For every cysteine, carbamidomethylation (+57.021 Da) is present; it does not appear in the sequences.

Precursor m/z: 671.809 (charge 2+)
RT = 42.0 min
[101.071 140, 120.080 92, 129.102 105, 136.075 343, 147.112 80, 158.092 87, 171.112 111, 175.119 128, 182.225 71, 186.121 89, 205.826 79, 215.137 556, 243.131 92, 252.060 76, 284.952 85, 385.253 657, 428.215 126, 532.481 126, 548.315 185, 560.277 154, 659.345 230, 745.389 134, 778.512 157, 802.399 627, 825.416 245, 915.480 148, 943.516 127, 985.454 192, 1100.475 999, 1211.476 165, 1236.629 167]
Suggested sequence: IEDCNYYPIR 0.99
Bonds covered: 6 of 9
Explained peaks: 175.119 -> y1 +R; 385.253 -> y3 +PI; 548.315 -> y4 +Y; 825.416 -> y6 +NY; 985.454 -> y7 +C; 1100.475 -> y8 +D; 243.131 -> b2 +IE; 158.092 -> y1-NH3; 215.137 -> a2; 136.075 -> imm. Y

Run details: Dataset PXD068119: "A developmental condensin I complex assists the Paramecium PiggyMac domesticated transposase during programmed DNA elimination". In terms of species, the sample is from Paramecium tetraurelia. The proteins underwent trypsin digestion. Spectrometer: timsTOF Pro 2.